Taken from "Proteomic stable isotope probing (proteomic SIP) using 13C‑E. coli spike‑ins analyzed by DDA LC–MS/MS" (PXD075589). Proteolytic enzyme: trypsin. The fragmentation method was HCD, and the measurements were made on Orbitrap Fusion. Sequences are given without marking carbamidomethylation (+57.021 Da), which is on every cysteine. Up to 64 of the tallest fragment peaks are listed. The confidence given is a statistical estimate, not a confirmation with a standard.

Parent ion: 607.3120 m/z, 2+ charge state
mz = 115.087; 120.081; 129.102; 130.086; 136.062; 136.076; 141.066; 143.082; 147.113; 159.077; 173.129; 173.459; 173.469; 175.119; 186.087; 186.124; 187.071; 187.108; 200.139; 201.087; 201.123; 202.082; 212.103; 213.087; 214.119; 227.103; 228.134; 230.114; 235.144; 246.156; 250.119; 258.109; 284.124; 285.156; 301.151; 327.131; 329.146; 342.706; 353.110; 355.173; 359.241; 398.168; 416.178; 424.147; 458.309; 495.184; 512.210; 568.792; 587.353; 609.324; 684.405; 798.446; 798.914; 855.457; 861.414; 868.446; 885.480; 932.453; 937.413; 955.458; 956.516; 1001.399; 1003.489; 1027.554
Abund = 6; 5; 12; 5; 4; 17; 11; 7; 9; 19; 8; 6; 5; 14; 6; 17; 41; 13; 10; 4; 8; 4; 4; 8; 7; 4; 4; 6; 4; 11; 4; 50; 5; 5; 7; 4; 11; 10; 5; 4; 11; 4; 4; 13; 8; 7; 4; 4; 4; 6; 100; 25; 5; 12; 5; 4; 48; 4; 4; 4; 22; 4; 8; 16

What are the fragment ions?
115.087  internal-AA-CO
143.082  internal-AA
159.077  a2
175.119  y1
187.071  b2
201.087  internal-EA
202.082  internal-SN
212.103  internal-NP
227.103  internal-PE
230.114  a3
246.156  y2
258.109  b3
301.151  a4
329.146  b4
342.706  y6++
359.241  y3
398.168  b5-H2O
416.178  b5
458.309  y4
512.210  b6-H2O
587.353  y5
684.405  y6
798.446  y7
868.446  y8-NH3
885.480  y8
956.516  y9
1027.554  y10

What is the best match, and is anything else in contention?
* GEAASNPEVIAR: near certain

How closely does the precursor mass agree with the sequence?
Referenced to the computed m/z of 607.3122, the error is -0.3 ppm.

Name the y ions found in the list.
y1, y2, y3, y4, y5, y6, y7, y8, y9 and y10.

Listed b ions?
b2, b3, b4 and b5.